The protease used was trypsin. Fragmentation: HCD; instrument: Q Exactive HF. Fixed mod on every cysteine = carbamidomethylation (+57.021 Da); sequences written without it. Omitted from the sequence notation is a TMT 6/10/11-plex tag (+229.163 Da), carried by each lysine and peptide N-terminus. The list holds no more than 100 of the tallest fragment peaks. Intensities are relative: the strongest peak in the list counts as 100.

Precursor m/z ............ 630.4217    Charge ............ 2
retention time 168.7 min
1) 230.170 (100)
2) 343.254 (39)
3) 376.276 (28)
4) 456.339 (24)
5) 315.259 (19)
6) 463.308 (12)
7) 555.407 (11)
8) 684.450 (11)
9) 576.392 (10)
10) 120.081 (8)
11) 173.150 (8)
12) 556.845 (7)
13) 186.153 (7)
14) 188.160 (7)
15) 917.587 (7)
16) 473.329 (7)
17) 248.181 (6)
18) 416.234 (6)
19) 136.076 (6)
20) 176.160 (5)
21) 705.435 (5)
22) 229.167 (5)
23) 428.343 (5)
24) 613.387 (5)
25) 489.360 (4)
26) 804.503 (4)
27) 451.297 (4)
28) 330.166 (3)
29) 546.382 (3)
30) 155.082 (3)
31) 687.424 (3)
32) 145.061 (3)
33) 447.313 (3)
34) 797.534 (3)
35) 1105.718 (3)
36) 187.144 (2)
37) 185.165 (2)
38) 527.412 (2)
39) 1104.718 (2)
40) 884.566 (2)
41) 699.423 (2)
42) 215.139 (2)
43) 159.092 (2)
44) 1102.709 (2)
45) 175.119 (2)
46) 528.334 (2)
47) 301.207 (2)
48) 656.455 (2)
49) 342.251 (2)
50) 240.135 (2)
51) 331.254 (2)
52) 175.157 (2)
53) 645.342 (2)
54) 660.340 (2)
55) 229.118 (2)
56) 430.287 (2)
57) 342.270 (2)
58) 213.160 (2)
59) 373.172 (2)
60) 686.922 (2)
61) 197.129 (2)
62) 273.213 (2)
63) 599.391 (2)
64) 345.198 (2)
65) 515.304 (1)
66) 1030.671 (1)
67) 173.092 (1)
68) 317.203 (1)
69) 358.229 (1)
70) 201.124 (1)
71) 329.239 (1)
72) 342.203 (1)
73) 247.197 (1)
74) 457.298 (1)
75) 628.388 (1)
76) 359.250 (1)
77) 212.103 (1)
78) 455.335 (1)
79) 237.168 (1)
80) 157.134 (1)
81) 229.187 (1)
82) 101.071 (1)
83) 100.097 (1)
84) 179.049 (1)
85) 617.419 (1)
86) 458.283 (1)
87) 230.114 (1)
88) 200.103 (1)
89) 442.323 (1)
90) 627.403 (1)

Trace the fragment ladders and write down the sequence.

From precursor m/z 630.4217 and charge 2+, the neutral mass comes to 1258.829 Da.

With water plus a proton (19.018) as the starting point, the y ladder from the C-terminus reads:
y1 376.276: +357.258 = K(+229.16)
y2 463.308: +87.032 = S
y3 576.392: +113.084 = L/I
y4 705.435: +129.043 = E
y5 804.503: +99.068 = V
y6 917.587: +113.084 = L/I
Remaining mass between the last y ion and MH+: 342.25 = L/I with the terminal +229.16

With a proton (1.007) as the starting point, the b ladder from the N-terminus reads:
b1 343.254: +342.247 = L/I with the terminal +229.16
b2 456.339: +113.085 = L/I
b3 555.407: +99.068 = V
b4 684.450: +129.043 = E
b5 797.534: +113.084 = L/I
b6 884.566: +87.032 = S
Going from the last b ion to the whole peptide (MH+ minus water): 357.26 = K(+229.16)

The spectrum matches LLVELSK, whose calculated mass is 1258.827 Da. These steps cannot tell L from I.

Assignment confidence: secure
Assignments: 230.170 = tag ion, 315.259 = a1, 330.166 = internal-ELS, 342.203 = internal-LVE, 343.254 = b1, 359.250 = y1-NH3, 376.276 = y1, 428.343 = a2, 456.339 = b2, 463.308 = y2, 527.412 = a3, 555.407 = b3, 576.392 = y3, 656.455 = a4, 684.450 = b4, 687.424 = y4-H2O, 705.435 = y4, 797.534 = b5, 804.503 = y5, 884.566 = b6, 917.587 = y6